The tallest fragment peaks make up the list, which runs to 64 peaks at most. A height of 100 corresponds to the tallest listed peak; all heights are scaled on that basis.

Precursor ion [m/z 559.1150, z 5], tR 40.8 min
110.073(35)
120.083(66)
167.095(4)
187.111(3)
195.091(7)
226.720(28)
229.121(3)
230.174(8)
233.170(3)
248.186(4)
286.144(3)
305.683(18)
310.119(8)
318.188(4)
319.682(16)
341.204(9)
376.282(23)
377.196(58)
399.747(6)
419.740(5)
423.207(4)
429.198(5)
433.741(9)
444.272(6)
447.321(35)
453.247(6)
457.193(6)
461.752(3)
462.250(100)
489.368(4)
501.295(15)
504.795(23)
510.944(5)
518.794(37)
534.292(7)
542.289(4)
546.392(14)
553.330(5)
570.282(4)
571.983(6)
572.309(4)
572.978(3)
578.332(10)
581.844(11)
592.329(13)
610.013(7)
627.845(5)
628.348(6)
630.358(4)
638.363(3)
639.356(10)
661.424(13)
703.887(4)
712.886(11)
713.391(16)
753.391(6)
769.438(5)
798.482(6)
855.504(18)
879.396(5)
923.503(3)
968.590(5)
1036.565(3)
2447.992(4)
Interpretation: [TMT6plex]-VDGHDLGLFAIFDGHLGHDVAK[TMT6plex] 0.99
Molecular formula: C122[13C]8H197N31[15N]2O35 | Backbone bonds with an ion: 20 of 21 | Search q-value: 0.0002 | Neutral mass: 2790.539 Da
What each peak is:
- immonium H, 110.07
- immonium F, 120.08
- internal-GH-CO, 167.10
- internal-GH, 195.09
- internal-DL, 229.12
- tag ion, 230.17
- internal-DLG, 286.14
- internal-DGH, 310.12
- internal-GLF, 318.19
- b4^2, 319.68
- y1, 376.28
- b5^2, 377.20
- y5^2, 399.75
- y6-NH3^2, 419.74
- internal-GHDL, 423.21
- b6^2, 433.74
- b2, 444.27
- y2, 447.32
- b7-H2O^2, 453.25
- internal-FDGH, 457.19
- b7^2, 462.25
- b3, 501.30
- b8^2, 518.79
- y3, 546.39
- y8^2, 553.33
- y9^2, 581.84
- b9^2, 592.33
- b10^2, 627.85
- b10^2 iso1, 628.35
- y10-H2O^2, 630.36
- b4, 638.36
- y10^2, 639.36
- y4, 661.42
- y11-H2O^2, 703.89
- y11^2, 712.89
- y11^2 iso1, 713.39
- b5, 753.39
- y12^2, 769.44
- y5, 798.48
- y6, 855.50
- b7, 923.50
- y7, 968.59

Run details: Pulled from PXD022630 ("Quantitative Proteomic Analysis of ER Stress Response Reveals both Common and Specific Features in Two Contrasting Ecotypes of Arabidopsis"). Species of origin: Arabidopsis thaliana. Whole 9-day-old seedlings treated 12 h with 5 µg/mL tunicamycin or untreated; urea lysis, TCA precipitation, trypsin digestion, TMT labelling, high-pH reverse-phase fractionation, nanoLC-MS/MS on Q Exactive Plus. The sample: material: whole seedlings. Digested with trypsin. The spectra were recorded with HCD fragmentation.